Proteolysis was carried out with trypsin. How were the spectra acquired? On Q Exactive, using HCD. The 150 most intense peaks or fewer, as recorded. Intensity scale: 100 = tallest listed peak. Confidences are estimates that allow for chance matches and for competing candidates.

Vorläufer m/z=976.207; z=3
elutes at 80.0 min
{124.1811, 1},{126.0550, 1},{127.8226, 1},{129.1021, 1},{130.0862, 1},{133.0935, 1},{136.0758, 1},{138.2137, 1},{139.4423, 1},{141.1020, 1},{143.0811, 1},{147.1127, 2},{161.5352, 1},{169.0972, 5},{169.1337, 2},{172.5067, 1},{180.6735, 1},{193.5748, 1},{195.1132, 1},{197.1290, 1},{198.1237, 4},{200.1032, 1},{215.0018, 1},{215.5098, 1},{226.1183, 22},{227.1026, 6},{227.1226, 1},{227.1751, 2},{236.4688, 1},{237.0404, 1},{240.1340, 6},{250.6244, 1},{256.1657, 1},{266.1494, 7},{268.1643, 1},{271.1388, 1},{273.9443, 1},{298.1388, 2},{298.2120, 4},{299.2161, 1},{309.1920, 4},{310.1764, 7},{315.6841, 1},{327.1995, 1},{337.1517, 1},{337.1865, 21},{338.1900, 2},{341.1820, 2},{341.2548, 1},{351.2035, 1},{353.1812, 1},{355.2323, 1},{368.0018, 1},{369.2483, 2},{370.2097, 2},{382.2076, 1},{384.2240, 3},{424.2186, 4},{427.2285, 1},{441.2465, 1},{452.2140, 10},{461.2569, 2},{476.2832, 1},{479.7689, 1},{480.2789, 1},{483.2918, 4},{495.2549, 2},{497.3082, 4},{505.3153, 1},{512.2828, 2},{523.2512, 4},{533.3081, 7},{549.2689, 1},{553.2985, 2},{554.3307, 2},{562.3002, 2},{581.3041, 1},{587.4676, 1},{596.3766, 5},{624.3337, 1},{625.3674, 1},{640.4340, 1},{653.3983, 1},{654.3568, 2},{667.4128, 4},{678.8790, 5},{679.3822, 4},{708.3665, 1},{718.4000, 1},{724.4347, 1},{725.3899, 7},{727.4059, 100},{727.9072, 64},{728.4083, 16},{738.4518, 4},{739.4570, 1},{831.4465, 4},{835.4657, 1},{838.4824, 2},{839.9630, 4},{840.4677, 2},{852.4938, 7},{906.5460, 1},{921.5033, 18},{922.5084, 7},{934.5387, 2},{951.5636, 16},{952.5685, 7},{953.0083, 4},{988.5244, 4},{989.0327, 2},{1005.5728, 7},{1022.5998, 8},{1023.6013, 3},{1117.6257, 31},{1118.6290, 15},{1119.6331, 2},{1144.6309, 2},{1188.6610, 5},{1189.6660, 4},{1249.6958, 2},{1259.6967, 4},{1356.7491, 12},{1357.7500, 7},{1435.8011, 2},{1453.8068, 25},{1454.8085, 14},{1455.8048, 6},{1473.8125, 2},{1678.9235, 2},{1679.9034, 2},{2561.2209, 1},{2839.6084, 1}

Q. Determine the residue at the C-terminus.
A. That is lysine (K).

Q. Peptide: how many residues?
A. Number of residues: 30.

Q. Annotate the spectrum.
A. 147.1127 y1 +K | 310.1764 y2 +Y | 553.2985 y5 +GSV | 624.3337 y6 +A | 725.3899 y7 +T | 921.5033 y9 +PV | 461.2569 y9++ | 1117.6257 y11 +PV | 1188.6610 y12 +A | 1259.6967 y13 +A | 1356.7491 y14 +P | 678.8790 y14++ | 1453.8068 y15 +P | 727.4059 y15++ | 1678.9235 y17 +PQ | 839.9630 y17++ | 953.0083 y19++ +PE | 988.5244 y20++ +A | 227.1751 b2 +IL | 298.2120 b3 +A | 369.2483 b4 +A | 497.3082 b5 +Q | 596.3766 b6 +V | 667.4128 b7 +A | 738.4518 b8 +A | 852.4938 b9 +N | 951.5636 b10 +V | 1022.5998 b11 +A | 1473.8125 b15 | 129.1021 y1-H2O | 130.0862 y1-NH3 | 1435.8011 y15-H2O | 718.4000 y15-H2O++ | 831.4465 y17-NH3++ | 480.2789 b5-NH3 | 835.4657 b9-NH3 | 934.5387 b10-NH3 | 1005.5728 b11-NH3 | 341.2548 a4 | 141.1020 int. AP-CO | 143.0811 int. AA | 169.0972 int. AP | 169.1337 int. PV-CO | 195.1132 int. PP | 197.1290 int. PV | 198.1237 int. PQ-CO | 200.1032 int. AQ | 226.1183 int. PQ | 227.1026 int. PE | 240.1340 int. PAA | 256.1657 int. LAA | 266.1494 int. PPA | 268.1643 int. VAP | 271.1388 int. AAQ | 298.1388 int. APE | 337.1865 int. PPAA | 370.2097 int. AAQV | 382.2076 int. NVAP | 384.2240 int. LAAQ | 452.2140 int. PEPQ | 533.3081 int. PPAAPV | 549.2689 int. PEPQP | 562.3002 int. PQPPAA | 136.0758 Imm-Y | 227.1226 int. PQ isotope | 299.2161 b3 isotope | 338.1900 int. PPAA isotope | 679.3822 y14++ isotope | 727.9072 y15++ isotope | 728.4083 y15++ 2nd isotope | 739.4570 b8 isotope | 840.4677 y17++ isotope | 922.5084 y9 isotope | 952.5685 b10 isotope | 989.0327 y20++ isotope | 1023.6013 b11 isotope | 1118.6290 y11 isotope | 1119.6331 y11 2nd isotope | 1189.6660 y12 isotope | 1357.7500 y14 isotope | 1454.8085 y15 isotope | 1455.8048 y15 2nd isotope

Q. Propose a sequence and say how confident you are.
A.
#1 ILAAQVAANVAPEPQPPAAPVPVTAGSVYK (confidence 99%)

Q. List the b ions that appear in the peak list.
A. b2, b3, b4, b5, b6, b7, b8, b9, b10, b11 and b15.

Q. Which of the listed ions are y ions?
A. y1, y2, y5, y6, y7, y9, y11, y12, y13, y14, y15, y17, y19 and y20.